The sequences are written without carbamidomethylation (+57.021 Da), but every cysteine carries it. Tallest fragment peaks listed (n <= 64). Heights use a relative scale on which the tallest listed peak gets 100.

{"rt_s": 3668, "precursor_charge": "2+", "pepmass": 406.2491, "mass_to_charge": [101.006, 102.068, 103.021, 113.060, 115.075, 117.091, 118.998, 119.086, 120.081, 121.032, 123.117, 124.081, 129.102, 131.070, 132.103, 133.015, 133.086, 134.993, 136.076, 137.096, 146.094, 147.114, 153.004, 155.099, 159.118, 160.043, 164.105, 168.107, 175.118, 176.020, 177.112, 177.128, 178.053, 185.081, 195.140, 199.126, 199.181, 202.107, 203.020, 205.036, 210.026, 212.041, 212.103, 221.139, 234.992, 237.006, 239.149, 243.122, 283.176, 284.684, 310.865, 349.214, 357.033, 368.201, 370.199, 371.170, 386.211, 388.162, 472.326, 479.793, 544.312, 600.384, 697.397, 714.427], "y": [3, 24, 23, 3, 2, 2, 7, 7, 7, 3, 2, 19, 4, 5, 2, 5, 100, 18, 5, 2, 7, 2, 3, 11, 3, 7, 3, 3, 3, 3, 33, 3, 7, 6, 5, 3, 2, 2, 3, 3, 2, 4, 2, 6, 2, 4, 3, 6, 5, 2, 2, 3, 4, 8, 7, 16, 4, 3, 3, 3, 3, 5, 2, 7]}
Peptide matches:
  PNQALLR (toss-up)
Annotation: 175.118 = y1, 212.103 = b2, 472.326 = y4, 600.384 = y5, 697.397 = y6-NH3, 714.427 = y6

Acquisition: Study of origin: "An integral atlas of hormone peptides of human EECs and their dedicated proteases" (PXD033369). Source species: Homo sapiens. Experimental condition: genotype: CPE knockout. The digestion used trypsin. MS instrument: Orbitrap Exploris 480.